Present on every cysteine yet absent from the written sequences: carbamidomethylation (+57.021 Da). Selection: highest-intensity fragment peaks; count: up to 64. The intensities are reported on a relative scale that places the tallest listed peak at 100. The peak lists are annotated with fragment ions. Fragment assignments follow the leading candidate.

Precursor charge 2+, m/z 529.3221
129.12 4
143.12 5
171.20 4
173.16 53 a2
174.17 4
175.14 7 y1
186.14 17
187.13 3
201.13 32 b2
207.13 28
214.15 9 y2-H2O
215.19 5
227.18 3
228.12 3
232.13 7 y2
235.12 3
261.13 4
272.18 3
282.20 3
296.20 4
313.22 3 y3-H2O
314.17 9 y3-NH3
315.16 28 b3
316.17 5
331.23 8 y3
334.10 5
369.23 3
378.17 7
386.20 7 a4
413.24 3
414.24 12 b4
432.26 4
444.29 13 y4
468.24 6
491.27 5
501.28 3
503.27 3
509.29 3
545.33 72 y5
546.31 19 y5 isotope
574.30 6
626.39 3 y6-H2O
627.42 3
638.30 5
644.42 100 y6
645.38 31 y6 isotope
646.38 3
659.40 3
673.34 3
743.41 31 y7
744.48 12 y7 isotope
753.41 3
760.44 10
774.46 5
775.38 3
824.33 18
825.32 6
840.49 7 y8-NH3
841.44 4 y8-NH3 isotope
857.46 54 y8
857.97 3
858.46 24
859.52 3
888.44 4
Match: SLNVVTLVGR
Confidence in the match: firm
Other possibilities: nothing close
Mods: none; Precursor mass error: +0.5 ppm; Share of listed intensity explained: 68%; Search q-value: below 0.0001; Protein's organism: Trichodesmium erythraeum; Measured neutral mass: 1056.630 Da

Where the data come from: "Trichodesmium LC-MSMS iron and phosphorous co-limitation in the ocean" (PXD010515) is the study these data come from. The sample material stems from Trichodesmium erythraeum IMS101. Proteins were proteolysed with trypsin. MS instrument: Orbitrap Fusion. Fragment m/z values are accurate only to about 0.5.